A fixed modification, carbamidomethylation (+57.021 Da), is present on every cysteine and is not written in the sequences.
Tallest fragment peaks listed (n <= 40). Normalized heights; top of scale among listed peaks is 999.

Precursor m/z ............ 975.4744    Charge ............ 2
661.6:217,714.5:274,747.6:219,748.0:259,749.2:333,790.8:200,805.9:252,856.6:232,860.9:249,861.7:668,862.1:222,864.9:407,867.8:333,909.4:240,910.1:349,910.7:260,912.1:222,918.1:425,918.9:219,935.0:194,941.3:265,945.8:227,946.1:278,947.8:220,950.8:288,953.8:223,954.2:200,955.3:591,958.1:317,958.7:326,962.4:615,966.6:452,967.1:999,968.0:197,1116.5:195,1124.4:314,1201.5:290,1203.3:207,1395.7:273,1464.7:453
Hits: {"NRTDYVPAAAETPSTSNR": "60%"}
Measured neutral mass: 1948.934 Da
Matched peaks:
mz,ion
962.4,y9
1201.5,y12
749.2,b6
966.6,precursor-H2O++

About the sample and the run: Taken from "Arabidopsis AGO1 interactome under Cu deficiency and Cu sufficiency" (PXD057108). The specimen is from Arabidopsis thaliana. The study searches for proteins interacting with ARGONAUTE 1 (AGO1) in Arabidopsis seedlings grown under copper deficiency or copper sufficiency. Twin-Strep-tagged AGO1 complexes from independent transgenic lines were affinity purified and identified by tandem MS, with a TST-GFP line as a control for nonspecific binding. The sample: strain: Col-0; material: seedlings; time: 12 days growth; extract: Strep-Tactin affinity purification of TST-AGO1 complexes. Proteins were digested with trypsin. The fragmentation method was CID, and the measurements were made on Orbitrap Fusion. Fragment m/z values are accurate only to about 0.5.